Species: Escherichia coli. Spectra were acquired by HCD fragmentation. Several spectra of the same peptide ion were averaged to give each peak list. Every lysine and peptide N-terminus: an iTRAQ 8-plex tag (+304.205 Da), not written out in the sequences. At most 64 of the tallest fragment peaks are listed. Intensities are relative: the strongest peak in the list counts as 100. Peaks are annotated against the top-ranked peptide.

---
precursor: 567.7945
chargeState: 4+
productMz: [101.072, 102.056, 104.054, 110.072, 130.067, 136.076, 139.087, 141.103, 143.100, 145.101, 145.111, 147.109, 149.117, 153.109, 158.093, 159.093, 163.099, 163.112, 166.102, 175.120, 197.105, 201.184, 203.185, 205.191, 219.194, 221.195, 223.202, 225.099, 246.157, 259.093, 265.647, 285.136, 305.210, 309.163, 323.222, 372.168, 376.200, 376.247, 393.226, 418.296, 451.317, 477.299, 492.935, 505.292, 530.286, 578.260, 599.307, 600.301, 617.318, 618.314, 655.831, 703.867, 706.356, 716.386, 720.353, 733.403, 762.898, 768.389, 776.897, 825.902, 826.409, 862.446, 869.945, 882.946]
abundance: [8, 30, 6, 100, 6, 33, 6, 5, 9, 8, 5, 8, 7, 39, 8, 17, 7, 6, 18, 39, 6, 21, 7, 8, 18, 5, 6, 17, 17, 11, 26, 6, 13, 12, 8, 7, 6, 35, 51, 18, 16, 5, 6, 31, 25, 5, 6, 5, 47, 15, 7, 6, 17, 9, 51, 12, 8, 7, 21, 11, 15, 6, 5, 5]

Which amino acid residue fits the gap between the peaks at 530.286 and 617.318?
The observed gap, 87.032, agrees with the residue mass of serine (S), 87.032.

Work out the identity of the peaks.
y1: 175.12
y2: 246.16
y3: 393.23
y4: 530.29
y4(2+): 265.65
y5: 617.32
y5(2+): 309.16
y6: 716.39
y11(2+): 703.87
y12(2+): 768.39
y13(2+): 825.90
b1: 376.25
b2: 505.29
b4: 733.40
b5: 862.45
b8(2+): 655.83
b9(2+): 720.35
b10(2+): 776.90
b12(2+): 869.95
y1-NH3: 158.09
y3-NH3: 376.20
y5-H2O: 599.31
a2: 477.30
internal SH-CO: 197.11
internal SH: 225.10
internal EE: 259.09
internal HF: 285.14
internal SHF: 372.17
internal EYRE: 578.26
immonium E: 102.06
immonium H: 110.07
immonium Y: 136.08
tag ion: 305.21
y5 13C: 618.31
y13(2+) 13C: 826.41

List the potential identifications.
AELDEYREELVSHFAR - high, 99%

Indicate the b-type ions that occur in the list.
b1, b2, b4, b5, b8, b9, b10 and b12.

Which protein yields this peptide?
Z-ring associated protein G (zapG, P0ADW3), residues 43 to 58.